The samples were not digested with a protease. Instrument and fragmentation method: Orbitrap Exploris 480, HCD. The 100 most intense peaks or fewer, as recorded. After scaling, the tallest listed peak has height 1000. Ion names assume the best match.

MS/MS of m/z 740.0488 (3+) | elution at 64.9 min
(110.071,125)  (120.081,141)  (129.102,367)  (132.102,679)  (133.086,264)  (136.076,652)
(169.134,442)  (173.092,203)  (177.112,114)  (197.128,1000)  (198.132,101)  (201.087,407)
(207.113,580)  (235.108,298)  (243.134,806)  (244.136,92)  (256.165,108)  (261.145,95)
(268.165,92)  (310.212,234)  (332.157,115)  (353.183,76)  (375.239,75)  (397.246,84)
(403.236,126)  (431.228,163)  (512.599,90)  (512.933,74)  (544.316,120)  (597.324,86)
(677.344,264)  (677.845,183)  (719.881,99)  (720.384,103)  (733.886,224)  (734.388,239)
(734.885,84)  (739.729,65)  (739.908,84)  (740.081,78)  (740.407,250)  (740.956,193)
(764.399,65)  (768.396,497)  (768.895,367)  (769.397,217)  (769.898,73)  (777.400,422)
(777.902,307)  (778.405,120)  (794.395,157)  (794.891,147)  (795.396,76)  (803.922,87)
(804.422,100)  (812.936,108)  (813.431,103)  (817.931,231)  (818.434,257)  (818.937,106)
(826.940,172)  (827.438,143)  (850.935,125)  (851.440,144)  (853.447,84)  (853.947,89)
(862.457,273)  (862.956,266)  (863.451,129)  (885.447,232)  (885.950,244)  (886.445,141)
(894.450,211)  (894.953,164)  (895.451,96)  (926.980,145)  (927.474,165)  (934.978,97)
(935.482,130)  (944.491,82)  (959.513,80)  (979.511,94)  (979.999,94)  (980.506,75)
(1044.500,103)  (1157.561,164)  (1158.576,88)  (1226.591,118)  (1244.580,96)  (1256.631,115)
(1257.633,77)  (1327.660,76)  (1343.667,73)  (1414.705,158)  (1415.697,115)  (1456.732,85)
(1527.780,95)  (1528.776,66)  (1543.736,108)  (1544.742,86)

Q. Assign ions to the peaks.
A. 110.07 -> imm H, 132.10 -> y1, 136.08 -> imm Y, 207.11 -> a2, 235.11 -> b2, 243.13 -> y2-18, 244.14 -> y2-18 13C, 261.15 -> y2, 268.17 -> internal APV, 310.21 -> internal PVI, 332.16 -> b3, 397.25 -> internal PVIS, 403.24 -> a4, 431.23 -> b4, 544.32 -> b5, 597.32 -> b11^2, 734.39 -> precursor-17^3, 794.40 -> b14^2, 794.89 -> b14^2 13C, 795.40 -> b14^2 13C2, 850.94 -> b15^2, 851.44 -> b15^2 13C, 885.45 -> b16-18^2, 885.95 -> b16-18^2 13C, 886.45 -> b16-18^2 13C2, 894.45 -> b16^2, 894.95 -> b16^2 13C, 895.45 -> b16^2 13C2, 934.98 -> b17-18^2, 935.48 -> b17-17^2, 959.51 -> b9, 979.51 -> b18^2

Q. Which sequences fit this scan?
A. YAPVISAEKAYHEQLSVAEI, confident

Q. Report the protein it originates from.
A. Tubulin alpha-1A chain (TUBA1A, Q71U36, Homo sapiens), residues 272 to 291 (shared; other genes: 4).

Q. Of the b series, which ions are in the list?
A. b2, b3, b4, b5, b9, b11, b14, b15, b16 and b18.

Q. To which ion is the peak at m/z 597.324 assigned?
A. m/z 597.324 is due to b11^2, that is, the first 11 residues (YAPVISAEKAY), charge 2+.